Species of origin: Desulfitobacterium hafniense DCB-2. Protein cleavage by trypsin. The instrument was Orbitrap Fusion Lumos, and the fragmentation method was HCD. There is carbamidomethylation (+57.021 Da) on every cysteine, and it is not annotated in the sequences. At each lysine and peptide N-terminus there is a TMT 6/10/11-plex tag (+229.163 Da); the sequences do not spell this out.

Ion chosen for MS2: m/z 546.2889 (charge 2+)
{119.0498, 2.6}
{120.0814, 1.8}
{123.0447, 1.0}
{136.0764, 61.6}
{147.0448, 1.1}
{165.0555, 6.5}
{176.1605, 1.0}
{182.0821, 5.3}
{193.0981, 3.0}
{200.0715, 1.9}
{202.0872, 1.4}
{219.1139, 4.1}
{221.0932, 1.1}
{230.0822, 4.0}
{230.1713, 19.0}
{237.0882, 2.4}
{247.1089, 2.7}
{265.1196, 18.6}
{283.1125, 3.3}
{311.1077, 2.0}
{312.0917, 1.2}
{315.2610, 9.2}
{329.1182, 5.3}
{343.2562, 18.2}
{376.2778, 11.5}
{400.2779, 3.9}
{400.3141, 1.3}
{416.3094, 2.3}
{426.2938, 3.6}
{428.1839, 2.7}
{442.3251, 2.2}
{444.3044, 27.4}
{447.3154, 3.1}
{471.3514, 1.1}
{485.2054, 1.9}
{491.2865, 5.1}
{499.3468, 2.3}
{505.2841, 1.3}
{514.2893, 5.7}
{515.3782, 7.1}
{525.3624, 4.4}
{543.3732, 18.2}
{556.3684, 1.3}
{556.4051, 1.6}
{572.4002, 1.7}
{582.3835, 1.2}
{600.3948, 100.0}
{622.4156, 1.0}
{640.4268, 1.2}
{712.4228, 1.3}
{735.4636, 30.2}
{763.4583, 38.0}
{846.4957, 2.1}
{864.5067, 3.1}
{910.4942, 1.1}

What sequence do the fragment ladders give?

Precursor: m/z 546.2889; charge: 2+; neutral mass: 1090.563 Da.

The b series is read from the N-terminus and starts from a proton (1.007):
b1 343.2562: +342.2489 = L/I with the terminal +229.16
b2 444.3044: +101.0482 = T
b3 543.3732: +99.0688 = V
b4 600.3948: +57.0216 = G
b5 763.4583: +163.0635 = Y
b6 910.4942: +147.0359 = M(+15.99)
Gap between the last b ion and the whole peptide (MH+, less water): 163.07 = Y

The matching sequence is ITVGYM[Oxidation]Y, which has a calculated mass of 1090.557 Da. Note that the steps do not separate L from I.

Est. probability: 99%
What each peak is: 136.0764 is Imm-Y, 182.0821 is y1, 193.0981 is int(GY-CO), 221.0932 is int(GY), 230.1713 is tag ion, 265.1196 is y2-CH4SO, 311.1077 is y2-H2O, 315.2610 is a1, 329.1182 is y2, 343.2562 is b1, 416.3094 is a2, 426.2938 is b2-H2O, 428.1839 is y3-CH4SO, 444.3044 is b2, 485.2054 is y4-CH4SO, 514.2893 is precursor-CH4SO(2+), 515.3782 is a3, 525.3624 is b3-H2O, 543.3732 is b3, 572.4002 is a4, 582.3835 is b4-H2O, 600.3948 is b4, 735.4636 is a5, 763.4583 is b5, 846.4957 is b6-CH4SO, 910.4942 is b6